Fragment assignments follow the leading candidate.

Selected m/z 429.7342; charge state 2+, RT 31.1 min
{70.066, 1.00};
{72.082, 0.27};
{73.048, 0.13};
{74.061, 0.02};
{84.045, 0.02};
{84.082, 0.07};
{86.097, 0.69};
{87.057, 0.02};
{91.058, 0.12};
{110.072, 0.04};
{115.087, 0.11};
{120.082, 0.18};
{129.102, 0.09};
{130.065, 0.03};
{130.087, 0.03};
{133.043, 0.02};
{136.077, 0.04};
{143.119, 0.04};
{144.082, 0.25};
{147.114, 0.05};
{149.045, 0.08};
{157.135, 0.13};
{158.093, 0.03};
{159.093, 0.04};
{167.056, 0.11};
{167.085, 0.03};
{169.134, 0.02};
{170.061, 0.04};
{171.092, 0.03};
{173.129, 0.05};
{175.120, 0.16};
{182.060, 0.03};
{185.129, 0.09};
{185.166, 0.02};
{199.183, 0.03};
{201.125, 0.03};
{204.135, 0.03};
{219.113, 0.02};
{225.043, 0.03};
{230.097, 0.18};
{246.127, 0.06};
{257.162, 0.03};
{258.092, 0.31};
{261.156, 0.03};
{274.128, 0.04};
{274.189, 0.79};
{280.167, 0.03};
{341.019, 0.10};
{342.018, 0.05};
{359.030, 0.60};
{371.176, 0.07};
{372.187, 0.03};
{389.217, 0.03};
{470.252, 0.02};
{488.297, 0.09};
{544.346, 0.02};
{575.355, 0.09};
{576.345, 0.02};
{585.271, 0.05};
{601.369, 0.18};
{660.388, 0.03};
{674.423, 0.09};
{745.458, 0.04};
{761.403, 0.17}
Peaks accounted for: 175.120 (y1), 274.189 (y2), 389.217 (y3), 601.369 (y5), 761.403 (y6), 258.092 (b2), 371.176 (b3), 585.271 (b5), 158.093 (y1-NH3), 257.162 (y2-NH3), 372.187 (y3-NH3), 230.097 (a2), 70.066 (Imm-P), 72.082 (Imm-V), 86.097 (Imm-L/I), 133.043 (Imm-C(cam))
Leading candidate: PC(+57.02)IVDVR
Match confidence: 0.99
Modified residues: carbamidomethylation on C2 | Calculated mass: 857.4429 Da | Intensity explained: 54% | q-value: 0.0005 | Taxon: Homo sapiens | Observed mass: 857.454 Da | Specificity: one end was not made by the enzyme | Stretches of unproven order: none

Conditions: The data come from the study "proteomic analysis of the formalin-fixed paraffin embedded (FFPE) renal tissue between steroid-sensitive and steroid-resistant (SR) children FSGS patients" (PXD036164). organism=Homo sapiens. The sample was digested using trypsin. Peptides were fragmented with HCD and the spectra were recorded on Q Exactive HF.